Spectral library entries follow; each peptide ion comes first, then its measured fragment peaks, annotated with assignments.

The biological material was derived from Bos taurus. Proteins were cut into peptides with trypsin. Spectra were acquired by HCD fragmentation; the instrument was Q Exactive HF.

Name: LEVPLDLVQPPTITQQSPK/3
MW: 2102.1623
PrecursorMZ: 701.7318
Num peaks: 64
147.113 17 y1
171.112 18
173.128 60
201.123 47
215.139 19 a2
229.118 16
243.134 45 b2
244.165 17 y2
284.197 10
299.170 10
303.971 21
304.013 12
326.171 29 int. EVP
342.202 10 b3
344.144 18
358.208 13
406.203 18
439.252 23 b4
459.254 11 y4
500.276 22 y9++
514.249 12
533.272 9
538.322 23 int. PLDLV
548.803 100 y10++
558.323 16
563.259 23
568.341 14
579.312 13
601.301 10
606.319 10
627.335 11
659.368 24
662.330 20
666.381 14 int. PLDLVQ
667.375 16 b6
688.366 11 y6
721.349 23
748.399 19
775.406 20
780.459 29 b7
814.408 16
831.443 14
835.419 10
845.937 10
876.454 24
879.491 10
888.490 19
895.474 11
902.483 11 y8
940.477 14
941.495 13
959.529 14
989.538 11
999.543 33 y9
1002.525 10
1059.528 44
1070.546 16
1078.529 10
1096.597 75 y10
1110.634 13
1120.572 17
1158.587 13
1200.574 12
1201.577 43
Confidence: very strong, 99%